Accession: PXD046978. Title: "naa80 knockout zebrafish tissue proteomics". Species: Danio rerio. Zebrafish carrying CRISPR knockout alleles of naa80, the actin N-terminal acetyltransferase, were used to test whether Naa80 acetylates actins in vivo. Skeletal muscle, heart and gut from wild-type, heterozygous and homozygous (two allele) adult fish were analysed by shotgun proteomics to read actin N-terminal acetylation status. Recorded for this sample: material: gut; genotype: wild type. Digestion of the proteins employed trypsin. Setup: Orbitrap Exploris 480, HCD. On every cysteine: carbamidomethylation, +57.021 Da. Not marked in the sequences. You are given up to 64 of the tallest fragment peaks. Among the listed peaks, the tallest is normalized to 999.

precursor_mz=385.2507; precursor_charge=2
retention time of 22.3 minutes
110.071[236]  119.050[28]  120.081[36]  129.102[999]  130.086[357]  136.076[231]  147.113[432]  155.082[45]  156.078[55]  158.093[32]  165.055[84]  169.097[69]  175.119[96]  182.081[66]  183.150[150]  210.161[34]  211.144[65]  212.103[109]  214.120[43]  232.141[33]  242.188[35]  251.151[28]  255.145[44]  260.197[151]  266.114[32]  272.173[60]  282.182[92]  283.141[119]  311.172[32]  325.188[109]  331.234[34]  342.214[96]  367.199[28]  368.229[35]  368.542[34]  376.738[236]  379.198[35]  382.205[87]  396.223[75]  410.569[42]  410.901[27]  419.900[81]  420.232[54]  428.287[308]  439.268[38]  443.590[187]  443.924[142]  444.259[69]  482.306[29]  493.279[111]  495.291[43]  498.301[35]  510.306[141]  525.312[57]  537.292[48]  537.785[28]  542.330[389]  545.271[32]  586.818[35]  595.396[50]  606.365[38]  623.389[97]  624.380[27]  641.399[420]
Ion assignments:
129.102 → y1-H2O
130.086 → y1-NH3
147.113 → y1
169.097 → PA internal
210.161 → b2-H2O
211.144 → b2-NH3
212.103 → NP internal
214.120 → VN internal
242.188 → y2-H2O
260.197 → y2
282.182 → PAL internal
283.141 → NPA internal
311.172 → VNP internal
325.188 → b3-NH3
331.234 → y3
342.214 → b3
376.738 → precursor-NH3^2
396.223 → NPAL internal
428.287 → y4
439.268 → b4
482.306 → a5
493.279 → b5-NH3
510.306 → b5
542.330 → y5
595.396 → a6
606.365 → b6-NH3
623.389 → b6
641.399 → y6
Potential peptides:
1. KVNPALK 0.99
Calculated monoisotopic mass: 768.4858 Da; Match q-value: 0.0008; Neutral mass: 768.487 Da